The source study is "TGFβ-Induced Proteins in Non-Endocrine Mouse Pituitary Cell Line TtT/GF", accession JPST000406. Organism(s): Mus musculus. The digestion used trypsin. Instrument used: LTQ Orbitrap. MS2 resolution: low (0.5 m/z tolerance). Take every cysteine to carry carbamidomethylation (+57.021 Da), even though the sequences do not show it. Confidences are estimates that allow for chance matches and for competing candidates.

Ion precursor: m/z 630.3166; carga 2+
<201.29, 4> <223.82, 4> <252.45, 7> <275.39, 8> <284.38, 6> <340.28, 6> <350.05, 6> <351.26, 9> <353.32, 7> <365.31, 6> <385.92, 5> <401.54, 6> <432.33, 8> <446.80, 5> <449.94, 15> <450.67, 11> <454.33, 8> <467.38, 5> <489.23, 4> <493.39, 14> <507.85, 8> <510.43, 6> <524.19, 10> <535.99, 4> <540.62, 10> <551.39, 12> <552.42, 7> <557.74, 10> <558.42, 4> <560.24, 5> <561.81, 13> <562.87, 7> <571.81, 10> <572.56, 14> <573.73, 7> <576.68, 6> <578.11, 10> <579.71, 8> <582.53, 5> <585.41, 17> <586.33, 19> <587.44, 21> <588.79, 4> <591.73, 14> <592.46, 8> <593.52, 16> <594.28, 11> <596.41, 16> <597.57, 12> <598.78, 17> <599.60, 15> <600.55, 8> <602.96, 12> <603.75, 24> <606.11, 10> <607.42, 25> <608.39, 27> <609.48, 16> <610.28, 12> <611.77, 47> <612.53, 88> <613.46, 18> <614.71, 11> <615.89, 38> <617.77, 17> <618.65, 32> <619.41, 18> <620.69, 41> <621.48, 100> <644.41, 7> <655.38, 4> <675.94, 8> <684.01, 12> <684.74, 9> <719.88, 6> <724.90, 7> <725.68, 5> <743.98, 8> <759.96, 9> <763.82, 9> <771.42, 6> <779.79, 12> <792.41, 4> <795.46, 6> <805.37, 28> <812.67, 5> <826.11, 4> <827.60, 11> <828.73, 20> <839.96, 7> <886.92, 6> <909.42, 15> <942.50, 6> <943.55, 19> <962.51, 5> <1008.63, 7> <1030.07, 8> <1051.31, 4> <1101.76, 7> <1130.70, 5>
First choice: ASASDGSSFVVAR[+6.0201] (firm, 99%)
PTMs: a heavy SILAC label on R13 | Elemental formula: C46[13C]6H84N16O20 | Monoisotopic mass: 1258.6249 Da | Mass error: -5.0 ppm | Share of listed intensity explained: 14% | Backbone bonds with an ion: 5 of 12 | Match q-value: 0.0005 | Measured neutral mass: 1258.619 Da | Order taken from the database: A1-S2, A3-S4, D5-G6, S7-V10, A12-R13
Peak assignments:
351.26	y3
489.23	b6
551.39	y11^2+
621.48	precursor-H2O^2+
771.42	y7
792.41	b9-H2O
909.42	b10
943.55	y9
1008.63	b11